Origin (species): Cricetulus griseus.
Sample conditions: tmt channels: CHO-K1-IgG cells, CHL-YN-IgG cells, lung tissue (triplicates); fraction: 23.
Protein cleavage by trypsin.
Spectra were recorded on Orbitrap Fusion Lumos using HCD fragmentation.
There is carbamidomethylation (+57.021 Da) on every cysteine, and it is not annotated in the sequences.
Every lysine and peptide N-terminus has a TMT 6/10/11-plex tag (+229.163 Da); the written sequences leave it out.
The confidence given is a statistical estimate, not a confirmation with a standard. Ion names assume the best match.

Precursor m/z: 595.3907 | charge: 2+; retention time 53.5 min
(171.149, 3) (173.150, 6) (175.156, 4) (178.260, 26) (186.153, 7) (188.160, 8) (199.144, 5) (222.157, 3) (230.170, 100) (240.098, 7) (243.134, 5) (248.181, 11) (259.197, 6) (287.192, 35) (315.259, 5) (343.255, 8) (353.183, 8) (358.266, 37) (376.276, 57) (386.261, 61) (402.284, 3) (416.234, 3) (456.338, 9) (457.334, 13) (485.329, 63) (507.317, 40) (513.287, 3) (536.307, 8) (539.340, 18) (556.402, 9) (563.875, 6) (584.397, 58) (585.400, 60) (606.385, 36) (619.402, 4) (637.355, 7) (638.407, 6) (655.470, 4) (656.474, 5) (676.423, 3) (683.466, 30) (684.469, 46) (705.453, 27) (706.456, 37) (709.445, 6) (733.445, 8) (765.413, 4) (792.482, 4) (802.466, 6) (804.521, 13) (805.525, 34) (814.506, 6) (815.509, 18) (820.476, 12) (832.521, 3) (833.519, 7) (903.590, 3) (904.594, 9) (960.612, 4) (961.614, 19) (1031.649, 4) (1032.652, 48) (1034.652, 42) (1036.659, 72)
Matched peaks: 376.28 = y1 +K; 507.32 = y2 +M; 606.39 = y3 +V; 705.45 = y4 +V; 804.52 = y5 +V; 903.59 = y6 +V; 287.19 = b1 +G; 386.26 = b2 +V; 485.33 = b3 +V; 584.40 = b4 +V; 683.47 = b5 +V; 814.51 = b6 +M; 259.20 = a1; 358.27 = a2; 457.33 = a3; 556.40 = a4; 655.47 = a5; 230.17 = intact tag
Likeliest peptide: GVVVVMK, probability 99%
Modifications: only the fixed ones
Calculated monoisotopic mass: 1188.7670 Da
Error: -0.1 ppm
Bond coverage: 6 of 6
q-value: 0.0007
Neutral mass: 1188.767 Da
Residues the ladder does not order: none